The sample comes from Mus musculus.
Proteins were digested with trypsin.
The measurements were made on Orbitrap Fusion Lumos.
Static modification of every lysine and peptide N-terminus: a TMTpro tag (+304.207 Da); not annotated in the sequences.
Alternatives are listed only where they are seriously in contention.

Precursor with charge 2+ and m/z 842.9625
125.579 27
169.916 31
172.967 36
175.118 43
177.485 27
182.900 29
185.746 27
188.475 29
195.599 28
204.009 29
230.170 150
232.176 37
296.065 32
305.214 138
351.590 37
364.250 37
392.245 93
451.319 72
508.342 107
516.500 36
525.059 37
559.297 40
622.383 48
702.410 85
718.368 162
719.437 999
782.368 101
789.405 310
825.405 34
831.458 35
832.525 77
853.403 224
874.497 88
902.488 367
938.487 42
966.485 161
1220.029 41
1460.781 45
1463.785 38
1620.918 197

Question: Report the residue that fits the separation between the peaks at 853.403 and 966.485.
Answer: The step is 113.082; leucine or isoleucine (L/I) has residue mass 113.084 and matches it.

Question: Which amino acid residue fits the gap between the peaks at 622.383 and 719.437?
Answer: Taking the difference yields 97.054, in agreement with proline (P), residue mass 97.053.

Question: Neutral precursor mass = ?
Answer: 1683.910 Da, from (m/z − 1.00728) × 2.

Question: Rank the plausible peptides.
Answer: SM[+15.9949]NEAIPNGK
Reliability: 99%

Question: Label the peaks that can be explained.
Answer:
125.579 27 none
169.916 31 none
172.967 36 none
175.118 43 none
177.485 27 none
182.900 29 none
185.746 27 none
188.475 29 none
195.599 28 none
204.009 29 none
230.170 150 none
232.176 37 none
296.065 32 none
305.214 138 whole tag
351.590 37 none
364.250 37 a1
392.245 93 b1
451.319 72 y1
508.342 107 y2
516.500 36 none
525.059 37 none
559.297 40 none
622.383 48 y3
702.410 85 y4-NH3
718.368 162 b4-CH4SO
719.437 999 y4
782.368 101 b4
789.405 310 b5-CH4SO
825.405 34 a5
831.458 35 none
832.525 77 y5
853.403 224 b5
874.497 88 none
902.488 367 b6-CH4SO
938.487 42 a6
966.485 161 b6
1220.029 41 none
1460.781 45 none
1463.785 38 none
1620.918 197 none

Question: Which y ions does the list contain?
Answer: y1, y2, y3, y4 and y5.

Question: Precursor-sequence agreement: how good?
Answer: The expected m/z is 842.9628, making the error -0.4 ppm.

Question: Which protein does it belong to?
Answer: Kin of IRRE-like protein 1 (Kirrel1, Q80W68), residues 234 to 243.